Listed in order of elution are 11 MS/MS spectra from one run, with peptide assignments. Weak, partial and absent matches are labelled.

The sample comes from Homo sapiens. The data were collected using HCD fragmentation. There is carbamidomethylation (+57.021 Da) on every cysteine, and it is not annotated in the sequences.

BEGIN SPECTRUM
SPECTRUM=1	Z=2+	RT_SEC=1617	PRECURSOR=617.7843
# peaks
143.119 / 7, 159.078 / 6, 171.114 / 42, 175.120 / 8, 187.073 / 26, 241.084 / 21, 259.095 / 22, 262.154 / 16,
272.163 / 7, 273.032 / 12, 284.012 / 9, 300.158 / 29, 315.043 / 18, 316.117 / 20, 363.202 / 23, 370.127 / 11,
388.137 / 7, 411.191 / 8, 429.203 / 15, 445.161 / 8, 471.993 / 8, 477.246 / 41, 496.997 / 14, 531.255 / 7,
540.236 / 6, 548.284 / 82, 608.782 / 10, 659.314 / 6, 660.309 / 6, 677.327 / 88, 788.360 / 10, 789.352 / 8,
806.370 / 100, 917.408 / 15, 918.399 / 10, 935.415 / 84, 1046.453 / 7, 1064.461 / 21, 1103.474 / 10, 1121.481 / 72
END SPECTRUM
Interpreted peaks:
ion	m/z
y1 +R	175.120
y2 +S	262.154
y3 +T	363.202
y4 +N	477.246
y5 +A	548.284
y6 +E	677.327
y7 +E	806.370
y8 +E	935.415
y9 +E	1064.461
y10 +G	1121.481
b2 +LG	171.114
b3 +E	300.158
b4 +E	429.203
y5-NH3	531.255
y6-H2O	659.314
y7-H2O	788.360
y7-NH3	789.352
y8-H2O	917.408
y9-H2O	1046.453
y10-H2O	1103.474
b4-H2O	411.191
b5-H2O	540.236
a2	143.119
a3	272.163
precursor-H2O 2+	608.782
int GE-CO	159.078
int GE	187.073
int EE-H2O	241.084
int EE	259.095
int GEE	316.117
int EEE-H2O	370.127
int EEE	388.137
int GEEE	445.161
Suggested sequence: LGEEEEANTSR
Confidence in the match: high, 99%
Precursor neutral mass: 1233.554 Da

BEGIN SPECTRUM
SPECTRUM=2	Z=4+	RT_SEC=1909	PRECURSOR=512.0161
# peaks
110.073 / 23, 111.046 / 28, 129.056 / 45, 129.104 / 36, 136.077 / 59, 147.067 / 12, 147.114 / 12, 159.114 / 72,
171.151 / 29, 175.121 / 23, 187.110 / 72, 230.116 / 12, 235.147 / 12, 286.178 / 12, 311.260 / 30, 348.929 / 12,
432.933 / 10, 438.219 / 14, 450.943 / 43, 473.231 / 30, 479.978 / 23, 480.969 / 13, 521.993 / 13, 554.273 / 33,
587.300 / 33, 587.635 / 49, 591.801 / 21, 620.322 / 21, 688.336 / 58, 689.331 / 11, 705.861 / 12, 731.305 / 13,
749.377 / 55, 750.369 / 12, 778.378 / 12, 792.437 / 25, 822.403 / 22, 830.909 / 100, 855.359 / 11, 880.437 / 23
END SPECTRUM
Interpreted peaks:
ion	m/z
y1 +K	147.114
y7	688.336
y11 2+	591.801
y13 2+ +EV	705.861
y14 2+ +S	749.377
y15 2+ +Y	830.909
y15 3+	554.273
y16 2+ +V	880.437
y16 3+	587.300
y17 3+ +V	620.322
b2 +VS	187.110
b3 +V	286.178
y1-H2O	129.104
y5-NH3 2+	230.116
y15-NH3 2+	822.403
a2	159.114
immonium H	110.073
immonium Y	136.077
y16 3+ isotope	587.635
Suggested sequence: VSVVYSEVKTQHPDNSAGK
Confidence in the match: fairly high, 90%
Precursor neutral mass: 2044.035 Da

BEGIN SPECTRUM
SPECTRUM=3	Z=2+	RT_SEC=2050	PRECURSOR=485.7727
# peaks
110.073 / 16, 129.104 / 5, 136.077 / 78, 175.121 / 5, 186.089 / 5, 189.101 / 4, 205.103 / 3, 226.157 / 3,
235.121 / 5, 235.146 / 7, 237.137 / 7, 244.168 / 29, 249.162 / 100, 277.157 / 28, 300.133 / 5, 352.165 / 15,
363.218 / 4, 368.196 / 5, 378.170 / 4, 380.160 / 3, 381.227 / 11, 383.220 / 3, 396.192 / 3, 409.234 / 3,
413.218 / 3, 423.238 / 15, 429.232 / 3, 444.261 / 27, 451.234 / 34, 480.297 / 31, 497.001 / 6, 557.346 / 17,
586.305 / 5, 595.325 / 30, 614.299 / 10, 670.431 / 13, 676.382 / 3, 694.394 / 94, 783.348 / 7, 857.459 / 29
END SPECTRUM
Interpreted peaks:
ion	m/z
y2 +PK	244.168
y3 +H	381.227
y4 +V	480.297
y5 +D	595.325
y6 +V	694.394
y7 +Y	857.459
y7 2+	429.232
b2 +LY	277.157
y1-H2O	129.104
y2-H2O	226.157
y3-H2O	363.218
y6-H2O	676.382
a2	249.162
int HP	235.121
int VH	237.137
int DVH	352.165
int YVD	378.170
int VDVH	451.234
immonium H	110.073
immonium Y	136.077
Suggested sequence: LYVDVHPK
Confidence in the match: high, 99%
Precursor neutral mass: 969.531 Da

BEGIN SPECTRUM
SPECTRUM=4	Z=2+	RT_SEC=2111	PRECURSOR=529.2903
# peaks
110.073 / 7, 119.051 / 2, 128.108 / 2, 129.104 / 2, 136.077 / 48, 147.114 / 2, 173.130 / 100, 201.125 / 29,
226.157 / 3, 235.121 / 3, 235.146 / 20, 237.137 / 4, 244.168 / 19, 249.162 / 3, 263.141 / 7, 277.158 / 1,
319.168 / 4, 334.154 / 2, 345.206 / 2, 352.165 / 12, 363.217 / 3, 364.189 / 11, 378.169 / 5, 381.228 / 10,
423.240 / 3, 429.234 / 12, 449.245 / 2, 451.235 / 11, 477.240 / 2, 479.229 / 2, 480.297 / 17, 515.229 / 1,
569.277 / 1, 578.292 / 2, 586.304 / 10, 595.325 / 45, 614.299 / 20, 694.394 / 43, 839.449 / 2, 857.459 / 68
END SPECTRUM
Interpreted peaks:
ion	m/z
y1 +K	147.114
y2 +P	244.168
y3 +H	381.228
y4 +V	480.297
y5 +D	595.325
y6 +V	694.394
y7 +Y	857.459
y7 2+	429.234
b2 +SL	201.125
b3 +Y	364.189
b5 +VD	578.292
y1-H2O	129.104
y2-H2O	226.157
y3-H2O	363.217
y7-H2O	839.449
a2	173.130
int HP	235.121
int YV-CO	235.146
int VH	237.137
int LY-CO	249.162
int YV	263.141
int LY	277.158
int DVH	352.165
int YVD	378.169
int VDVH	451.235
int YVDV	477.240
immonium H	110.073
immonium Y	136.077
Suggested sequence: SLYVDVHPK
Confidence in the match: high, 99%
Precursor neutral mass: 1056.566 Da

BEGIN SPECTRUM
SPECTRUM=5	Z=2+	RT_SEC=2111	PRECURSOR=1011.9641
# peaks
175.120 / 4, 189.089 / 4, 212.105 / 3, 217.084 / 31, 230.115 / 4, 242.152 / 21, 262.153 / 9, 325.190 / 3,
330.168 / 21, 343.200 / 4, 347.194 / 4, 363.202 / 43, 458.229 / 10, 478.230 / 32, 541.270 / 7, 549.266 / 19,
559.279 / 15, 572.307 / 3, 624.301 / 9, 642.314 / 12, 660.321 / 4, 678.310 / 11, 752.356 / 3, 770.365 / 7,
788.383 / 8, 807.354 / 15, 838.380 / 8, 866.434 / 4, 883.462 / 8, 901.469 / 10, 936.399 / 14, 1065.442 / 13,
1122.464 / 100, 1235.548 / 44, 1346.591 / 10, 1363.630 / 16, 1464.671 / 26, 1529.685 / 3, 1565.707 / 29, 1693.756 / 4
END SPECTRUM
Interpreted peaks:
ion	m/z
y1 +R	175.120
y2 +S	262.153
y3 +T	363.202
y4 +N[Deamidated]	478.230
y5 +A	549.266
y6 +E	678.310
y7 +E	807.354
y8 +E	936.399
y9 +E	1065.442
y10 +G	1122.464
y11 +L	1235.548
y14 +TTQ	1565.707
y15 +Q	1693.756
b2 +SE	217.084
b3 +I	330.168
b4 +Q	458.229
b5 +T	559.279
b6 +T	660.321
b7 +Q	788.383
b8 +L	901.469
y12-NH3	1346.591
y15-H2O 2+	838.380
b5-H2O	541.270
b6-H2O	642.314
b8-H2O	883.462
a2	189.089
int QT-H2O	212.105
int QT	230.115
int IQ	242.152
int IQT-H2O	325.190
int IQT	343.200
Suggested sequence: SEIQTTQLGEEEEAN[Deamidated]TSR
Confidence in the match: high, 99%
Precursor neutral mass: 2021.914 Da

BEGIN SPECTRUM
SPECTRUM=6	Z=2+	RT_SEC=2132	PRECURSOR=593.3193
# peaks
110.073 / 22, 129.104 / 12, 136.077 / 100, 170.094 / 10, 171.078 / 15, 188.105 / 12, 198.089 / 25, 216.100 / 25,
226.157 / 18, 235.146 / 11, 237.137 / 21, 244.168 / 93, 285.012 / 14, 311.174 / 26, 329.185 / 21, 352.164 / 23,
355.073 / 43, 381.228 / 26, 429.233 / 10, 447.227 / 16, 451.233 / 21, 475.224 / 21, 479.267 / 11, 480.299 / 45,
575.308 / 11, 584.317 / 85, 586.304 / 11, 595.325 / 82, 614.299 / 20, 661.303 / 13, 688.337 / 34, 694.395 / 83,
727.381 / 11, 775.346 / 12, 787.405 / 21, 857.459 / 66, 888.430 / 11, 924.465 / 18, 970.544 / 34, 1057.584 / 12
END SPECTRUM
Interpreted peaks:
ion	m/z
y2 +PK	244.168
y3 +H	381.228
y4 +V	480.299
y5 +D	595.325
y6 +V	694.395
y7 +Y	857.459
y7 2+	429.233
y8 +L	970.544
y9 +S	1057.584
b2 +QS	216.100
b3 +L	329.185
y1-H2O	129.104
y2-H2O	226.157
b2-H2O	198.089
b3-H2O	311.174
b4-NH3	475.224
b6-H2O	688.337
b7-H2O	787.405
b8-H2O	924.465
a2	188.105
precursor-H2O 2+	584.317
int VH	237.137
int DVH	352.164
int VDVH	451.233
immonium H	110.073
immonium Y	136.077
Suggested sequence: QSLYVDVHPK
Confidence in the match: high, 99%
Precursor neutral mass: 1184.624 Da

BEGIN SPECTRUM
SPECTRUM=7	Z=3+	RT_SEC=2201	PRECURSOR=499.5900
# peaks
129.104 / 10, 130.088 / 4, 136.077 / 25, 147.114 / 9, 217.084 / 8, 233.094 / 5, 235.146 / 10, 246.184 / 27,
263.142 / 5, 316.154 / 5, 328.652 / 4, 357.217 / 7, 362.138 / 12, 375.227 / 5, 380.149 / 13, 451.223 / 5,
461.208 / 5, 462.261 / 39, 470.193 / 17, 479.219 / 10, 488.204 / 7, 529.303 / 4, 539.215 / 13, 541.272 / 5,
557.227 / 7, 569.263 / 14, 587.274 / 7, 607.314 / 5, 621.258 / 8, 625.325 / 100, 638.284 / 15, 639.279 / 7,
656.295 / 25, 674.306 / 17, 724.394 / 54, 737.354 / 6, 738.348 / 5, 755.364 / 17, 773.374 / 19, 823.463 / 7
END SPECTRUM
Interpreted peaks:
ion	m/z
y1 +K	147.114
y2 +V	246.184
y3 +E	375.227
y4 +S	462.261
y5 +Y	625.325
y6 +V	724.394
y7 +V	823.463
b4	488.204
b5 +V	587.274
b6 +S	674.306
b7 +V	773.374
y1-H2O	129.104
y1-NH3	130.088
y3-H2O	357.217
y5-H2O	607.314
b4-H2O	470.193
b5-H2O	569.263
b6-H2O	656.295
b6-H2O 2+	328.652
b7-H2O	755.364
a2	217.084
int VY-CO	235.146
int VY	263.142
int SEV	316.154
int YSE-H2O	362.138
int YSE	380.149
int VYSE	479.219
immonium Y	136.077
Suggested sequence: EDKDVSVVYSEVK
Confidence in the match: high, 99%
Precursor neutral mass: 1495.748 Da

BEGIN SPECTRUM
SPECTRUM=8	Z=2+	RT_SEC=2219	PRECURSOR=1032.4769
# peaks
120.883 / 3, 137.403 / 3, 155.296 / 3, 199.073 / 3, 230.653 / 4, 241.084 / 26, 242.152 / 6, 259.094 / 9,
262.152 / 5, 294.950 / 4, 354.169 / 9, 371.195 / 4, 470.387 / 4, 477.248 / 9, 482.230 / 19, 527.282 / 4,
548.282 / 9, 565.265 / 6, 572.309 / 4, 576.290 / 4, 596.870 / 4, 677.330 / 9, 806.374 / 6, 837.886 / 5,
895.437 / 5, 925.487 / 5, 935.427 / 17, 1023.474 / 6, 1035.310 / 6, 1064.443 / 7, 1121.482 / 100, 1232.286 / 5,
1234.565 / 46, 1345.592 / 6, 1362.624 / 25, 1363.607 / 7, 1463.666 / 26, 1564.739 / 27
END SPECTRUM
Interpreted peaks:
ion	m/z
y2 +SR	262.152
y4 +NT	477.248
y5 +A	548.282
y6 +E	677.330
y7 +E	806.374
y8 +E	935.427
y9 +E	1064.443
y10 +G	1121.482
y11 +L	1234.565
y12 +Q	1362.624
y13 +T	1463.666
y14 +T	1564.739
b2 +[Acetyl]-SE	259.094
y12-NH3	1345.592
y15-H2O 2+	837.886
b2-H2O	241.084
b3-H2O	354.169
b4-H2O	482.230
b8-H2O	925.487
precursor-H2O 2+	1023.474
int IQ	242.152
int EIQ	371.195
Suggested sequence: [Acetyl]-SEIQTTQLGEEEEANTSR
Confidence in the match: high, 99%
Precursor neutral mass: 2062.939 Da

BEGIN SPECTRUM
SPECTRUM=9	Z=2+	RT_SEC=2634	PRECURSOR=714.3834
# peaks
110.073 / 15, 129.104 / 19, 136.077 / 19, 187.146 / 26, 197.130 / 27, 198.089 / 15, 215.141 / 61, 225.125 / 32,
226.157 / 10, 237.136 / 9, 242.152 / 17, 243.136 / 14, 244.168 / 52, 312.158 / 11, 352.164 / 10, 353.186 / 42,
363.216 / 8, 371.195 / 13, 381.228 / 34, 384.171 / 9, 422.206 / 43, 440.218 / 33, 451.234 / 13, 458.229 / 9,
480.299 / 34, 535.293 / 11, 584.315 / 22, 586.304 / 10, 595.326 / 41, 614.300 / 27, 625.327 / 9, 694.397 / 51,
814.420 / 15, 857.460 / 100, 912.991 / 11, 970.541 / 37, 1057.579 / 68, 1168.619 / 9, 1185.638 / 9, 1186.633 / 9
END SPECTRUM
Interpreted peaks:
ion	m/z
y2 +PK	244.168
y3 +H	381.228
y4 +V	480.299
y5 +D	595.326
y6 +V	694.397
y7 +Y	857.460
y8 +L	970.541
y9 +S	1057.579
y10 +Q	1185.638
b2 +EL	243.136
b3 +Q	371.195
b4 +S	458.229
y1-H2O	129.104
y2-H2O	226.157
y3-H2O	363.216
y10-NH3	1168.619
y10-H2O 2+	584.315
b2-H2O	225.125
b3-H2O	353.186
b4-H2O	440.218
a2	215.141
int VH	237.136
int LQ	242.152
int DVH	352.164
int VDVH	451.234
immonium H	110.073
immonium Y	136.077
y10 isotope	1186.633
Suggested sequence: ELQSLYVDVHPK
Confidence in the match: high, 99%
Precursor neutral mass: 1426.752 Da

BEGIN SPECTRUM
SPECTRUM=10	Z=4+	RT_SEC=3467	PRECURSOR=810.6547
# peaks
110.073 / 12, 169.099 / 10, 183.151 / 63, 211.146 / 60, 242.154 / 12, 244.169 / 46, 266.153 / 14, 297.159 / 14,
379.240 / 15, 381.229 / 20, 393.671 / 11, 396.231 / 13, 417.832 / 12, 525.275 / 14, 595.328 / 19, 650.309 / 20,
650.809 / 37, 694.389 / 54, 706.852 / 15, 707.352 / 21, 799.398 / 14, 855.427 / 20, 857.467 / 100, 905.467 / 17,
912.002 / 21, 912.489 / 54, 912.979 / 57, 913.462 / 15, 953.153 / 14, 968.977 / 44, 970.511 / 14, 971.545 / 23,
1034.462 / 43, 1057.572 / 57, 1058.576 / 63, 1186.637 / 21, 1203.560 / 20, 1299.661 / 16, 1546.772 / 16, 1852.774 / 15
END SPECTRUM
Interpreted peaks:
ion	m/z
y2 +PK	244.169
y3 +H	381.229
y5 +DV	595.328
y6 +V	694.389
y7 +Y	857.467
y9 +SL	1057.572
y16 2+	912.002
int PAP	266.153
int PAQ	297.159
int PAQV	396.231
int PAQVE	525.275
immonium H	110.073
y9 isotope	1058.576
Suggested sequence: [Carbamyl]-PPAPGPGESSHSICPAQVELQSLYVDVHPK
Confidence in the match: low, 60%
Precursor neutral mass: 3238.590 Da

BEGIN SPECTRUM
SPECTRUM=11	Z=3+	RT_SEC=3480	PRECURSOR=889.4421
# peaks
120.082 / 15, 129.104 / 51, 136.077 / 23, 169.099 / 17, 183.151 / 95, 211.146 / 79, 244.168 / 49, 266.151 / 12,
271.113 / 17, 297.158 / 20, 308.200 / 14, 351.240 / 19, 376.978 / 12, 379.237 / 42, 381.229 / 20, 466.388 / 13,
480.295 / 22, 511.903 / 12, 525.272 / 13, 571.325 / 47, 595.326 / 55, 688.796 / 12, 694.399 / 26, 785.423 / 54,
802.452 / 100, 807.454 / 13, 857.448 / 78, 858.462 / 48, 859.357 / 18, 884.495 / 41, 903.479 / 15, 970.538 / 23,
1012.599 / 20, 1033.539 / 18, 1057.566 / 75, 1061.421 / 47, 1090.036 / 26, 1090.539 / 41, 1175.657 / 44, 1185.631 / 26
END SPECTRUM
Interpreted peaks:
ion	m/z
y2 +PK	244.168
y3 +H	381.229
y4 +V	480.295
y5 +D	595.326
y6 +V	694.399
y7 +Y	857.448
y8 +L	970.538
y9 +S	1057.566
y10 +Q	1185.631
y1-H2O	129.104
y16-NH3 2+	903.479
int PAQ	297.158
int PAQVE	525.272
immonium Y	136.077
Suggested sequence: [Carbamyl]-ESSHSICPAQVELQSLYVDVHPK
Confidence in the match: fairly high, 90%
Precursor neutral mass: 2665.304 Da